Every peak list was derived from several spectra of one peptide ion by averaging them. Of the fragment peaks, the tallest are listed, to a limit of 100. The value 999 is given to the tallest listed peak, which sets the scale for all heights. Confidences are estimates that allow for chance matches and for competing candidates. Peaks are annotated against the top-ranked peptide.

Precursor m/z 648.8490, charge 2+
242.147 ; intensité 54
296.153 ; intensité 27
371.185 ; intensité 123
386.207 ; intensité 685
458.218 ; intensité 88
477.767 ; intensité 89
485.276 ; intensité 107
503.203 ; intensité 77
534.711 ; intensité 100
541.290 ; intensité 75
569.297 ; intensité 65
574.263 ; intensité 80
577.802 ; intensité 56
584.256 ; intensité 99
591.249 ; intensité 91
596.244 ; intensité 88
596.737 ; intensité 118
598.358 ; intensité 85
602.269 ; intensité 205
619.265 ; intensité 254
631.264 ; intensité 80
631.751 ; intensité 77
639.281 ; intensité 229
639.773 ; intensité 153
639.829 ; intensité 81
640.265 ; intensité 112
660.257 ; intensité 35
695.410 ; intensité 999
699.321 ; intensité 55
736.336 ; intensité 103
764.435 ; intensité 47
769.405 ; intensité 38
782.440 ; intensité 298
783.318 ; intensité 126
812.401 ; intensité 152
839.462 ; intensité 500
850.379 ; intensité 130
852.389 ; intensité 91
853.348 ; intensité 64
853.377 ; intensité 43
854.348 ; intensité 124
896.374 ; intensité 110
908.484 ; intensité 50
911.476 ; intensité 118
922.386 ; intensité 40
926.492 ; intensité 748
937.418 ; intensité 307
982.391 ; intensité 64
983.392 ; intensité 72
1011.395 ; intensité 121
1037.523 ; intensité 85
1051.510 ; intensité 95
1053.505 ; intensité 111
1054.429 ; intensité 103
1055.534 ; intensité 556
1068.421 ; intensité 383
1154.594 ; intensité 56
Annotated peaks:
| m/z | ion |
|---|---|
| 386.207 | y3 |
| 485.276 | y4 |
| 598.358 | y5 |
| 695.410 | y6 |
| 782.440 | y7 |
| 839.462 | y8 |
| 926.492 | y9 |
| 1055.534 | y10 |
| 1154.594 | y11 |
| 577.802 | y11++ |
| 242.147 | b3 |
| 371.185 | b4 |
| 458.218 | b5 |
| 602.269 | b7 |
| 699.321 | b8 |
| 812.401 | b9 |
| 911.476 | b10 |
| 764.435 | y7-H2O |
| 908.484 | y9-H2O |
| 1037.523 | y10-H2O |
| 584.256 | b7-H2O |
| 639.829 | prec-H2O++ |
Proposed sequence: AAVESGSPLVPNR, 99%
PTMs: none | Calculated mass: 1295.6834 Da | Intensity explained: 58% | Bond coverage: 9 of 12

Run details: The sample is from Zea mays. Fragmentation was carried out by CID.